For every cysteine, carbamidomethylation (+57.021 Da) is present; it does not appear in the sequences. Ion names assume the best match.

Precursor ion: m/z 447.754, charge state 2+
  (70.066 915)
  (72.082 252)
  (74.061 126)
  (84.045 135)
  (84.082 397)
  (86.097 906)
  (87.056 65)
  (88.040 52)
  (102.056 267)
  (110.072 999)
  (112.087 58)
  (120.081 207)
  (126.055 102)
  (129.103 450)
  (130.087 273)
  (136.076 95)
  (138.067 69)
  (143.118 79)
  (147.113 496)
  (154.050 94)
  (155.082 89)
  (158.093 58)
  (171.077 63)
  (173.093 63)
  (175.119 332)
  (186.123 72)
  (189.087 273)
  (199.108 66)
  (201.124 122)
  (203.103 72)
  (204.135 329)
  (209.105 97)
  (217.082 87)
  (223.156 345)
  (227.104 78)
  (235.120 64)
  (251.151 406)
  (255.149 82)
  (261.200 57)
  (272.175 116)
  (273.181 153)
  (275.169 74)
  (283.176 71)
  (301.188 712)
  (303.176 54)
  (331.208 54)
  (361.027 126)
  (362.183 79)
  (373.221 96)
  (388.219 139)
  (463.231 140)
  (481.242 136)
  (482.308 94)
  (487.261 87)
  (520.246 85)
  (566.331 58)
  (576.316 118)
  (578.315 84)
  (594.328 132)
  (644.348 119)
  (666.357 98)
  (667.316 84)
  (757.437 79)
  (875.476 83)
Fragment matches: 147.113 = y1 | 204.135 = y2 | 301.188 = y3 | 251.151 = b2 | 481.242 = b4 | 594.328 = b5 | 129.103 = y1-H2O | 130.087 = y1-NH3 | 186.123 = y2-H2O | 283.176 = y3-H2O | 362.183 = b3-H2O | 463.231 = b4-H2O | 576.316 = b5-H2O | 223.156 = a2 | 566.331 = a5 | 155.082 = int PG | 70.066 = imm P | 74.061 = imm T | 84.045 = imm E-H2O | 84.082 = imm K-NH3 | 86.097 = imm L/I | 102.056 = imm E | 110.072 = imm H
Rank 1: HLETLPGK
Match confidence: 0.99
Modified residues: none | Chemical formula: C40H67N11O12 | Calculated mass: 893.4971 Da | Intensity explained: 64% | Bond coverage: 5 of 7 | From protein: Neutral metalloproteinase (prtS, A0ABY3Z6J2) | Measured neutral mass: 893.493 Da | Residues whose order the peaks leave open: H1-L2, E3-T4

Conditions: Sample: Streptomyces rimosus subsp. rimosus. Recorded for this sample: material: cells. Digested with trypsin. The mass spectrometer used for acquisition was Q Exactive HF. Peaks come from MaxQuant's processed lists, in which most multiply charged fragments are given as 1+.